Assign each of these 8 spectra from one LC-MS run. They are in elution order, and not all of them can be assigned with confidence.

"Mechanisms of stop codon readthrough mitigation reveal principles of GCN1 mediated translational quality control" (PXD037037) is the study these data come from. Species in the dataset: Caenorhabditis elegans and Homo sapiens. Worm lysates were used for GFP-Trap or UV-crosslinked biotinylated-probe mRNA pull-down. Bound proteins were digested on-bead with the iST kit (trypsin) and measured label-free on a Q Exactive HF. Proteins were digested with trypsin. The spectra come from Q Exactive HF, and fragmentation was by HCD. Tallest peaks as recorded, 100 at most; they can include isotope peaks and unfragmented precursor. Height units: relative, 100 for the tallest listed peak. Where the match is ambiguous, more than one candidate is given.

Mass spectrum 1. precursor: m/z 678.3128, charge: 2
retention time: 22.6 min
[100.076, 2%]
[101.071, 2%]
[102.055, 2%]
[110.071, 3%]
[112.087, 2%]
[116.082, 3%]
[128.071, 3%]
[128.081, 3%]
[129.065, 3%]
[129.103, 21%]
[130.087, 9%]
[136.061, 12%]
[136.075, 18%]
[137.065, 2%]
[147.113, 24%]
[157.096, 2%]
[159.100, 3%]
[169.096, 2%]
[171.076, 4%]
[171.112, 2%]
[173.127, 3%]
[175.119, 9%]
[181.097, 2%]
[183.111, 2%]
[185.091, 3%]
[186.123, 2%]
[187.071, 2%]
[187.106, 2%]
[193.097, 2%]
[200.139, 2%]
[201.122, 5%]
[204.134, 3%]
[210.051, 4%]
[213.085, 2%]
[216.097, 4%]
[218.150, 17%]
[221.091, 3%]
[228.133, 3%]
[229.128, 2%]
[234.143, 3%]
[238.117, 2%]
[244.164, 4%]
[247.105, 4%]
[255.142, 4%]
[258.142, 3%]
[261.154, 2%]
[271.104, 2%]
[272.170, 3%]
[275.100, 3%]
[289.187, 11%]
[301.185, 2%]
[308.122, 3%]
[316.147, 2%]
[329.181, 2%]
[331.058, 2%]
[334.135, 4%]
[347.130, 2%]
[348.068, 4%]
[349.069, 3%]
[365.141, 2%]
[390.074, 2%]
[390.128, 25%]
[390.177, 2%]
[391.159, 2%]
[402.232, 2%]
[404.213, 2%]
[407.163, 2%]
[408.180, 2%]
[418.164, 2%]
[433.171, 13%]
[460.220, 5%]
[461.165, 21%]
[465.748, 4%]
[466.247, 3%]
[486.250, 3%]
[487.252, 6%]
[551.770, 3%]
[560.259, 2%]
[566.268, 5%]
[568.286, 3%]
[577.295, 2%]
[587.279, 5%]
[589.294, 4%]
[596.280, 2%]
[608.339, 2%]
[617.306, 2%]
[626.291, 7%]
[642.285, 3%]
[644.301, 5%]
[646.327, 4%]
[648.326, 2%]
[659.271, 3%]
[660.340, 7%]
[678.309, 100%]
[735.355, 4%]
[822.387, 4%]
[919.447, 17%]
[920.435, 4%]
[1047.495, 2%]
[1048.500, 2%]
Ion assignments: 147.113 y1 +K; 218.150 y2 +A; 577.295 y6; 648.326 y7 +A; 735.355 y8 +S; 822.387 y9 +S; 919.447 y10 +P; 460.220 y10^2; 1047.495 y12 +GA; 308.122 b3 +SGY; 365.141 b4 +G; 129.103 y1-H2O; 130.087 y1-NH3; 200.139 y2-H2O; 201.122 y2-NH3; 329.181 y3-NH3; 560.259 y6-NH3; 347.130 b4-H2O; 418.164 b5-H2O; 216.097 internal SAG; 101.071 Q immonium; 136.075 Y immonium; 1048.500 y12 iso1
Candidates:
  SGYGAPSSAGSSQAK as its M+1 isotope - strong, 90%
Mods: none; Chemical formula: C55H87N17O23; Intensity explained: 28%

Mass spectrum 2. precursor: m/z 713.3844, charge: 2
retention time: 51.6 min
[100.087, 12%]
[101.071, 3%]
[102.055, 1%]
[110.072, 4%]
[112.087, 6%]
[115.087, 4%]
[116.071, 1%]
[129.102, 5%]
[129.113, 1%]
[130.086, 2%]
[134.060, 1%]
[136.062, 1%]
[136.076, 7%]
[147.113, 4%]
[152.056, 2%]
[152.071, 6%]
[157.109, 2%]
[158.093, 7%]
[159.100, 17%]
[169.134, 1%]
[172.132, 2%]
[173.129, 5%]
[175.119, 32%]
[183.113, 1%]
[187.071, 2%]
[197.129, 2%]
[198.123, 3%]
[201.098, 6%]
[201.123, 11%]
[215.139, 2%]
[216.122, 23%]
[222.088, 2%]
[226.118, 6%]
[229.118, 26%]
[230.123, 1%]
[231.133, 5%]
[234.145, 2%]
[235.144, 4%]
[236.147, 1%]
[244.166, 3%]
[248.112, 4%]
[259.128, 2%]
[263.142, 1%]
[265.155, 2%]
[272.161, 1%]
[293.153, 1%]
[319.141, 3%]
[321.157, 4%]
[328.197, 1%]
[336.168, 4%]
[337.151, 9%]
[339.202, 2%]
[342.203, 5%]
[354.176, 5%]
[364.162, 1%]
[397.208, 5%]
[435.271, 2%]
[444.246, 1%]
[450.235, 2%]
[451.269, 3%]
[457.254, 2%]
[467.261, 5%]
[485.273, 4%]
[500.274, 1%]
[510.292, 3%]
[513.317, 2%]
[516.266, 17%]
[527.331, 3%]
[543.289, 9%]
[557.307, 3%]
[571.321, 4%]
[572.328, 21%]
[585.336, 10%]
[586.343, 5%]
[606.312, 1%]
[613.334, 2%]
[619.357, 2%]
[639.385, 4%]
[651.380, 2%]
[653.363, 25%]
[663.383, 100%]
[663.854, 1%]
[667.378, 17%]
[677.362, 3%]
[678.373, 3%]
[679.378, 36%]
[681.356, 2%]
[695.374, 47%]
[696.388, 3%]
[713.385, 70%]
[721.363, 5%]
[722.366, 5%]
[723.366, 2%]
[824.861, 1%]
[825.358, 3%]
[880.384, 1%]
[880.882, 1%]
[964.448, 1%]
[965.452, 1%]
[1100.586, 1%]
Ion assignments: -
Candidates: no reliable match

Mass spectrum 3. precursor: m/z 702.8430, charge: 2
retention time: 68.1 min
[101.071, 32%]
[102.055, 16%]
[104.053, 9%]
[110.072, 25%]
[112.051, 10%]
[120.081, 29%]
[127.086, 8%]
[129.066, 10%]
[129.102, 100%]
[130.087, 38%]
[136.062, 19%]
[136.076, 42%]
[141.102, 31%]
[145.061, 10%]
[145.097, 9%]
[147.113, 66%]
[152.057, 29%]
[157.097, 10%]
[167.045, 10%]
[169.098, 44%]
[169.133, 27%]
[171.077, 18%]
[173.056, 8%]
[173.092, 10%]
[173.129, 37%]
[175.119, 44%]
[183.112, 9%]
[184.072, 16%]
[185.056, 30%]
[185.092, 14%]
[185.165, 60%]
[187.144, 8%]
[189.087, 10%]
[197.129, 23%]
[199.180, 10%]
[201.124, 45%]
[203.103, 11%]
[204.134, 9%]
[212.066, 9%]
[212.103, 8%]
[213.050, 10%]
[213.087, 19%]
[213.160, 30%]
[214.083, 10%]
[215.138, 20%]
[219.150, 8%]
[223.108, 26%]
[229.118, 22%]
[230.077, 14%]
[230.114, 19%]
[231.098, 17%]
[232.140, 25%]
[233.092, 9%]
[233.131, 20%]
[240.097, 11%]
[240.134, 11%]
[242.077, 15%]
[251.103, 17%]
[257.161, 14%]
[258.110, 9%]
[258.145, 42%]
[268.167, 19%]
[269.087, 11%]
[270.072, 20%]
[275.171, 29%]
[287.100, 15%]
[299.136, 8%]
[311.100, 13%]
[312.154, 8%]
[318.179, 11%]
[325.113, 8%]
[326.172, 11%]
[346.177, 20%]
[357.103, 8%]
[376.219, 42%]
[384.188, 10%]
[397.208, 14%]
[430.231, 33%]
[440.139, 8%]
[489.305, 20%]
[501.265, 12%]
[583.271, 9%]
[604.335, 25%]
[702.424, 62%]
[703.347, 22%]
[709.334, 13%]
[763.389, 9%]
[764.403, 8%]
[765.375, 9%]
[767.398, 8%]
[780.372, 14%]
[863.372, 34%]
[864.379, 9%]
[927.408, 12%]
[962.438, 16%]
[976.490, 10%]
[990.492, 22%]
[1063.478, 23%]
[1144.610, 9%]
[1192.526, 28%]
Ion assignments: 147.113 y1 +K; 709.334 y7; 780.372 y8 +A; 927.408 y9 +M(ox); 251.103 b2 +YS; 129.102 y1-H2O; 130.087 y1-NH3; 976.490 y10-CH4SO; 233.092 b2-H2O; 346.177 b3-H2O; 223.108 a2; 104.053 M immonium; 136.076 Y immonium
Candidates:
  YSIIM(ox)ATGDTSTK as its M+1 isotope - strong, 85%
Mods: oxidation on M5; Chemical formula: C59H98N14O23S; Intensity explained: 19%

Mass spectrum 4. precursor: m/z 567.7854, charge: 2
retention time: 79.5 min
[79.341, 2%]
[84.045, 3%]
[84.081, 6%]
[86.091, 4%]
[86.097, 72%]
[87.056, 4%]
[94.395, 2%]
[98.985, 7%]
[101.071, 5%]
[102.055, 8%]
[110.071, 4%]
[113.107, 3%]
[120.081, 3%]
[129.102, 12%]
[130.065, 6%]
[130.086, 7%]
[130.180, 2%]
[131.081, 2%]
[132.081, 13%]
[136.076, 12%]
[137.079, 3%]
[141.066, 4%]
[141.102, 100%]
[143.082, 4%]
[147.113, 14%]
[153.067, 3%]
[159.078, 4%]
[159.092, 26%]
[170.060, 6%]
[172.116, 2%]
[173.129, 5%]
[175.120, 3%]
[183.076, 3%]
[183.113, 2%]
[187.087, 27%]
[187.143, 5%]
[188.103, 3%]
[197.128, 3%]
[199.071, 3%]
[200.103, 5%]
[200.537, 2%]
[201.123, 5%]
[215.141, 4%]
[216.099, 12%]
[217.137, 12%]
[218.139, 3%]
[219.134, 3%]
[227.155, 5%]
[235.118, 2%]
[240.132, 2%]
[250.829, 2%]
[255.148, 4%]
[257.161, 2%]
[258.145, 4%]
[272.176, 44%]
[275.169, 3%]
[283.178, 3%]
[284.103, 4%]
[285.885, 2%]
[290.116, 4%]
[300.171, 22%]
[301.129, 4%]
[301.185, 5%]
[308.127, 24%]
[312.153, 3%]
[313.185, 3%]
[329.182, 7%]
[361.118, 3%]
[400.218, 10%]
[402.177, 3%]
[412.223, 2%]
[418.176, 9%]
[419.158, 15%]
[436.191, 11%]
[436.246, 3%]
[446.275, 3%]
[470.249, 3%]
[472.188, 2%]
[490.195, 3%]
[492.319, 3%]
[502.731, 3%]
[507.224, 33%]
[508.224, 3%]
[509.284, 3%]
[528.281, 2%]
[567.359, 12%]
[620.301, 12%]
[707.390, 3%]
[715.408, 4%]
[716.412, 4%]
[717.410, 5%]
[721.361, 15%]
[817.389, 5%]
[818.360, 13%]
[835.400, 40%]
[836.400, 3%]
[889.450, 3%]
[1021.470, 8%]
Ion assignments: 147.113 y1 +K; 436.191 y3 +Q(deam)C(cam); 507.224 y4 +A; 620.301 y5 +L; 721.361 y6 +T; 835.400 y7 +N; 1021.470 y8 +W; 300.171 b2 +LW; 129.102 y1-H2O; 130.086 y1-NH3; 290.116 y2-NH3; 418.176 y3-H2O; 419.158 y3-NH3; 490.195 y4-NH3; 817.389 y7-H2O; 818.360 y7-NH3; 502.731 y8-NH3^2; 272.176 a2; 187.143 internal TL-CO; 188.103 internal NT-CO; 197.128 internal TL-H2O; 215.141 internal TL; 216.099 internal NT; 301.129 internal WN; 329.182 internal NTL; 361.118 internal AQ(deam)C(cam); 400.218 internal NTLA; 402.177 internal WNT; 84.081 K-NH3 immonium; 86.097 L/I immonium; 87.056 N immonium; 159.092 W immonium; 508.224 y4 iso1; 836.400 y7 iso1
Candidates:
  LWNTLAQ(deam)C(cam)K - very strong, 99%
Mods: deamidation on Q7 and carbamidomethylation on C8; Chemical formula: C50H79N13O15S; Intensity explained: 52%

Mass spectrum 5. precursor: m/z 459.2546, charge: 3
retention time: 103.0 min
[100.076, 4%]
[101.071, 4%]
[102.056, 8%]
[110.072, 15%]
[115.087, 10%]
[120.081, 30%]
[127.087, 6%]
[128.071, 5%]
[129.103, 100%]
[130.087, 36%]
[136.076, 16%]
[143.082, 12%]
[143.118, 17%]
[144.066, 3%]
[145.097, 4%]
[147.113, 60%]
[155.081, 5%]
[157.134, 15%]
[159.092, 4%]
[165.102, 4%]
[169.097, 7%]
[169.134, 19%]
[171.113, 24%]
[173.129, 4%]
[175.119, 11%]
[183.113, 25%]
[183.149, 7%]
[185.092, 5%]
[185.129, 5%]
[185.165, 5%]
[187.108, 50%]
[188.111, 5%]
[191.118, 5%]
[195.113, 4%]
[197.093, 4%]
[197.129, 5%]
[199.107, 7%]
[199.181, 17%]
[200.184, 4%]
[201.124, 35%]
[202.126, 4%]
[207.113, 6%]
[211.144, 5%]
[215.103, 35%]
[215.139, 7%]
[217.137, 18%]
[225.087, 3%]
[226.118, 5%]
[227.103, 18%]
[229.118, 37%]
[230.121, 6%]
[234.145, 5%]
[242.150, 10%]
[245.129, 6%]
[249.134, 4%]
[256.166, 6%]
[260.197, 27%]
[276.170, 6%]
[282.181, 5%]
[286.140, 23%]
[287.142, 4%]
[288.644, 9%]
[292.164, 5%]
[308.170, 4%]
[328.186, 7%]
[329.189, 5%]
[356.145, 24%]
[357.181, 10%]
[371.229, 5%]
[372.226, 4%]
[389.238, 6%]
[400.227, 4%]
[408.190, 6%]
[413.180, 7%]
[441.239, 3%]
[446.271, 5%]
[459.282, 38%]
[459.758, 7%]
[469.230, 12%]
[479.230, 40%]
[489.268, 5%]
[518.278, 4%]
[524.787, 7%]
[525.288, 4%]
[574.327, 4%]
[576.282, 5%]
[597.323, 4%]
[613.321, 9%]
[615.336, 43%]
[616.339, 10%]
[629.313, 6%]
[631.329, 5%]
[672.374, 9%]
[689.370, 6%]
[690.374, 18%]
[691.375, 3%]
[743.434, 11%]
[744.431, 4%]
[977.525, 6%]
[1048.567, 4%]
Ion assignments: -
Candidates: no confident match

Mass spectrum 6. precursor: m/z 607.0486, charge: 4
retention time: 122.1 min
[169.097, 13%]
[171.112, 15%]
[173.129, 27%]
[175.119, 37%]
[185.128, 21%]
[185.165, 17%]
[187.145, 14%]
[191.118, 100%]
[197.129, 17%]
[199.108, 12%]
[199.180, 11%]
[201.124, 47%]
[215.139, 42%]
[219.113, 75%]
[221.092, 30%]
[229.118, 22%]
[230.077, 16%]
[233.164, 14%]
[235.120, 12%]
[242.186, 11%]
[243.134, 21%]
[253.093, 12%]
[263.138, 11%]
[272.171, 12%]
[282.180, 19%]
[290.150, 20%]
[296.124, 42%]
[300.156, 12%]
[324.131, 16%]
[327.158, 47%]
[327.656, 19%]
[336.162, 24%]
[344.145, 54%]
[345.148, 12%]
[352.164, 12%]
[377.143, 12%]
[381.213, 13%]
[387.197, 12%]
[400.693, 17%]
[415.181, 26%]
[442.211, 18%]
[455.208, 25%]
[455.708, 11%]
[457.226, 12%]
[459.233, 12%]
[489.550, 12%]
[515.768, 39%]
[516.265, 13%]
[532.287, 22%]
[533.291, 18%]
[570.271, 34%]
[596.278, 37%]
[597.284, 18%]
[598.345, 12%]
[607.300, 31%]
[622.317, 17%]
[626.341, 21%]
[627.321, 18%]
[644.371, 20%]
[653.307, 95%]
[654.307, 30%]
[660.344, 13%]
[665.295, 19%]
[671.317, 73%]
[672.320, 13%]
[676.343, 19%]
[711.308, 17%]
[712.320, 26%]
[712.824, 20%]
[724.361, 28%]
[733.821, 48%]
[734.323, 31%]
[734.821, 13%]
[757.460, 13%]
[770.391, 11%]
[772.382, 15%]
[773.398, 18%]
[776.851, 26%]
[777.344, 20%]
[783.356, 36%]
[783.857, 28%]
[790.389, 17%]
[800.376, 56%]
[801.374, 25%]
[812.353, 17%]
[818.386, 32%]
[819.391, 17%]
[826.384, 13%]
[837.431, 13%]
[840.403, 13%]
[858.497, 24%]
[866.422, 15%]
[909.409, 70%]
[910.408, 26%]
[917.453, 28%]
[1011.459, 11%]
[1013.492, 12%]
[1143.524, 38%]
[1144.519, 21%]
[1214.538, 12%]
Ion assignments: 175.119 y1 +R; 596.278 y5; 711.308 y6 +D; 812.353 y7 +T; 909.409 y8 +P; 455.208 y8^2; 1143.524 y10 +PH; 1214.538 y11 +A; 665.295 y12^2 +D; 733.821 y13^2 +H; 489.550 y13^3; 783.356 y14^2 +V; 1011.459 y18^2; 219.113 b2 +FA; 290.150 b3 +A; 191.118 a2; 300.156 internal AID; 324.131 internal HDA; 344.145 internal IDD; 352.164 internal VHD; 415.181 internal AIDD; 457.226 internal IDDL; 345.148 internal IDD iso1; 455.708 y8^2 iso1; 597.284 y5 iso1; 734.323 y13^2 iso1; 734.821 y13^2 iso2; 783.857 y14^2 iso1; 910.408 y8 iso1; 1144.519 y10 iso1
Candidates:
  FAAIDDLIVHDAPHPTDGYSNR as its M+1 isotope - very strong, 99%
Mods: none; Chemical formula: C107H158N30O35; Intensity explained: 36%

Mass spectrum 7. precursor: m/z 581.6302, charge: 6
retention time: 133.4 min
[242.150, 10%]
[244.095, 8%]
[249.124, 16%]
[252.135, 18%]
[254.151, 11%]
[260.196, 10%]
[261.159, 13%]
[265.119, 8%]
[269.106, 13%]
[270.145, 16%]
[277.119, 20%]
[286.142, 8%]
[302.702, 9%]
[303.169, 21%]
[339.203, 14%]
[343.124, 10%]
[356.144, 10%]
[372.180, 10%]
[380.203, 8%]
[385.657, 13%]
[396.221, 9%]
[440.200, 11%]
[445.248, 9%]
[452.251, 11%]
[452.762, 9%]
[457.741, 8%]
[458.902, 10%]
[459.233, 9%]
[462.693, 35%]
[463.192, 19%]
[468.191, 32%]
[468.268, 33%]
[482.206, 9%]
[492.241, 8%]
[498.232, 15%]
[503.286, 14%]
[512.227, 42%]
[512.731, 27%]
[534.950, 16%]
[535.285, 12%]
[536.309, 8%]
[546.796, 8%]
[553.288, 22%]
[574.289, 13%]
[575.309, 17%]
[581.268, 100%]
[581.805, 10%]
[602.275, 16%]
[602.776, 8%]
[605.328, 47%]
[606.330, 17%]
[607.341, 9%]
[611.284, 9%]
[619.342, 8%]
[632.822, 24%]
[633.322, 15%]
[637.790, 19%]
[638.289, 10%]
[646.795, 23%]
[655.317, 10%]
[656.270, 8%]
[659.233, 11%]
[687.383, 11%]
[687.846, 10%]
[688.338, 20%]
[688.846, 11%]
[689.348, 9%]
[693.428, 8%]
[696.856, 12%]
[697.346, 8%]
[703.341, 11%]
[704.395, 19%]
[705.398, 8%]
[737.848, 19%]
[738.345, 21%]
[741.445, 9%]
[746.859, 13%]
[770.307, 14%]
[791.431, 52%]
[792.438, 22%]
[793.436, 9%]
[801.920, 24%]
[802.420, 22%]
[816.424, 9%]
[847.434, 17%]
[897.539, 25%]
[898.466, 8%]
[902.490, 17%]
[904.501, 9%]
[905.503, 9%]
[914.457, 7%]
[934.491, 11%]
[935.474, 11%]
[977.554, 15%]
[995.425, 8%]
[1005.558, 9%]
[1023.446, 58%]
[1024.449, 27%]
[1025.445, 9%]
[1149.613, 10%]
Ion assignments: 468.268 y4; 605.328 y5 +H; 303.169 y5^2; 704.395 y6 +V; 791.431 y7 +S; 396.221 y7^2; 904.501 y8 +I; 452.762 y8^2; 1005.558 y9 +T; 503.286 y9^2; 546.796 y10^2 +S; 1149.613 y11 +G; 575.309 y11^2; 632.822 y12^2 +D; 696.856 y13^2 +Q; 801.920 y15^2 +PL; 534.950 y15^3; 269.106 b2 +MH; 356.144 b3 +S; 656.270 b5 +YH; 770.307 b6 +N; 385.657 b6^2; 462.693 b8^2 +PG; 1023.446 b9 +V; 512.227 b9^2; 611.284 b11^2 +PT; 646.795 b12^2 +A; 703.341 b13^2 +L; 746.859 b14^2 +S; 498.232 b14^3; 687.846 y13-H2O^2; 688.338 y13-NH3^2; 602.275 b11-H2O^2; 637.790 b12-H2O^2; 737.848 b14-H2O^2; 738.345 b14-NH3^2; 242.150 internal LQ; 244.095 internal QD; 249.124 internal FE-CO; 252.135 internal PTA-H2O; 254.151 internal PGV; 261.159 internal IF; 270.145 internal PTA; 277.119 internal FE; 339.203 internal PLQ; 452.251 internal PGVPT; 463.192 b8^2 iso1; 512.731 b9^2 iso1; 535.285 y15^3 iso1; 602.776 b11-H2O^2 iso1; 606.330 y5 iso1; 633.322 y12^2 iso1; 638.289 b12-H2O^2 iso1; 688.846 y13-NH3^2 iso1; 689.348 y13-NH3^2 iso2; 705.398 y6 iso1; 792.438 y7 iso1; 793.436 y7 iso2; 802.420 y15^2 iso1; 905.503 y8 iso1; 1024.449 b9 iso1; 1025.445 b9 iso2
Candidates:
  MHSYHNPGVPTALSIFEPLQDGSTISVHGHVR as its M+1 isotope - very strong, 99%
Mods: none; Chemical formula: C154H235N45O46S; Intensity explained: 68%

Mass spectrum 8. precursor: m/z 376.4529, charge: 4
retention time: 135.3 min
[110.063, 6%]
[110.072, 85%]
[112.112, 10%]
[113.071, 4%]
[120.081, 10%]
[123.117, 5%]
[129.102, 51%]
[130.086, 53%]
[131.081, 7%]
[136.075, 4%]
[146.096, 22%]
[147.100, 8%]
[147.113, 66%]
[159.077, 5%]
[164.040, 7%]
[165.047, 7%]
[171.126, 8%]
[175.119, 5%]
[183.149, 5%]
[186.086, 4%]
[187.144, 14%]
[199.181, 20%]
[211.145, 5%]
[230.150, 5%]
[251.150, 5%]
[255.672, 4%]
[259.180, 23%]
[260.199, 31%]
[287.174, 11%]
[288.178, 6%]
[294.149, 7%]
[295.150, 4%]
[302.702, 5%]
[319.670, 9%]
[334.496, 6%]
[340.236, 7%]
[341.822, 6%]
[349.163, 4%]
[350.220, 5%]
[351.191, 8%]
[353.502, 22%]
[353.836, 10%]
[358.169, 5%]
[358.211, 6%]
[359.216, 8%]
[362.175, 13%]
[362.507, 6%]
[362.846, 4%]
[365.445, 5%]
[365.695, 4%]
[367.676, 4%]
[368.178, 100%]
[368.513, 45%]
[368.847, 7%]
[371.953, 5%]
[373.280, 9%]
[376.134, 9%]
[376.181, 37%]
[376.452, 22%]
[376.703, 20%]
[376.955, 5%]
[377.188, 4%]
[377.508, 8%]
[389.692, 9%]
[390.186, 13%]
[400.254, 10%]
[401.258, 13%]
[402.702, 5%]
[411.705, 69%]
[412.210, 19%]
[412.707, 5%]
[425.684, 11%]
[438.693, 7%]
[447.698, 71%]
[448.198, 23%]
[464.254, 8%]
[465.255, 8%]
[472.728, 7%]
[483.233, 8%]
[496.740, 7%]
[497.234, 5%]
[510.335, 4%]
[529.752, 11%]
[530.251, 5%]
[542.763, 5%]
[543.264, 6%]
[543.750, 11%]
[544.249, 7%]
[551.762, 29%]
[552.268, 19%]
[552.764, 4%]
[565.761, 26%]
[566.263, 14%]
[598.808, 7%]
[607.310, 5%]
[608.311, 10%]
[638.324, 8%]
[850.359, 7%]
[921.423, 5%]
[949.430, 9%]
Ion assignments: 147.113 y1 +K; 260.199 y2 +I; 373.280 y3 +L; 187.144 y3^2; 510.335 y4 +H; 255.672 y4^2; 159.077 b2 +GT; 565.761 b10^2; 129.102 y1-H2O; 130.086 y1-NH3; 607.310 y10-H2O^2; 131.081 a2; 371.953 precursor-H2O^4; 376.452 precursor^4; 350.220 internal VHL; 110.072 H immonium; 376.703 precursor^4 iso1; 376.955 precursor^4 iso2; 566.263 b10^2 iso1
Candidates:
  GTIEILNDVHLIK plus a calcium ion in place of two protons (+37.947 Da), site not determined - strong, 90%